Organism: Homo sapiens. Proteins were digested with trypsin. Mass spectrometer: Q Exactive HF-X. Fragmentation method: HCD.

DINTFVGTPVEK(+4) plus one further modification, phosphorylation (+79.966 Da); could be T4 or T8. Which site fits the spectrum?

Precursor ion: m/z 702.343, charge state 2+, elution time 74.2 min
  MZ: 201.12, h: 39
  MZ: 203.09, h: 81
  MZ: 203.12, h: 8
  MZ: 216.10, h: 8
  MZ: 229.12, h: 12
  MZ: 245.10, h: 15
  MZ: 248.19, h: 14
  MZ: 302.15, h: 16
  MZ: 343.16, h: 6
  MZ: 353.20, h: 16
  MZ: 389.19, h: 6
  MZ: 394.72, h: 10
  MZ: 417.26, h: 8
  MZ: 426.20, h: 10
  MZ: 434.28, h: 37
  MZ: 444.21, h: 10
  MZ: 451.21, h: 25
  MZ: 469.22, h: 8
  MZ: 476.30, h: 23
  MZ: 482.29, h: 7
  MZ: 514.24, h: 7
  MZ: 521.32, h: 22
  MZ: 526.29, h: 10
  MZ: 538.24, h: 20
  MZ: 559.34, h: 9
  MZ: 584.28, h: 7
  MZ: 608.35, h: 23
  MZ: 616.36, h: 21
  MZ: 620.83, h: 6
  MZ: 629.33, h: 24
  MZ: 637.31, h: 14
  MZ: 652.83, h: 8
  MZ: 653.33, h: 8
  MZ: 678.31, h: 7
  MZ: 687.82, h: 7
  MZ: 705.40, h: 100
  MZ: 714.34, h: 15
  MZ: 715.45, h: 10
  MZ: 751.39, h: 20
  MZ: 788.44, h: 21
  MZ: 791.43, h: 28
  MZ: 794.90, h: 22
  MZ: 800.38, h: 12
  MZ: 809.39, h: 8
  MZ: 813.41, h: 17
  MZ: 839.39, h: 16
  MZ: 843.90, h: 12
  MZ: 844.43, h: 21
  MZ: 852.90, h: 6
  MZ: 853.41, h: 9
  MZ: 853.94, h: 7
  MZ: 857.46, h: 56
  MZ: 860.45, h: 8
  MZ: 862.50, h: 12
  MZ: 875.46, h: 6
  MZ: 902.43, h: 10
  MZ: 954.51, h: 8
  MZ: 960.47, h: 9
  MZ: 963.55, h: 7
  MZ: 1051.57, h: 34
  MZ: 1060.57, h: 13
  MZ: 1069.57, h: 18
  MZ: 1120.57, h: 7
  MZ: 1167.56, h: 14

T8 accounts for b4 at 444.21, y6 at 714.34 and y7 at 813.41, which T4 cannot do. T8 carries the modification: DINTFVGT(ph)PVEK(+4).

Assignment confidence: confident
Ions assigned:
476.30,y4
714.34,y6
813.41,y7
960.47,y8
229.12,b2
343.16,b3
444.21,b4
559.34,y5-H3PO4
616.36,y6-H3PO4
862.50,y8-H3PO4
963.55,y9-H3PO4
426.20,b4-H2O
201.12,a2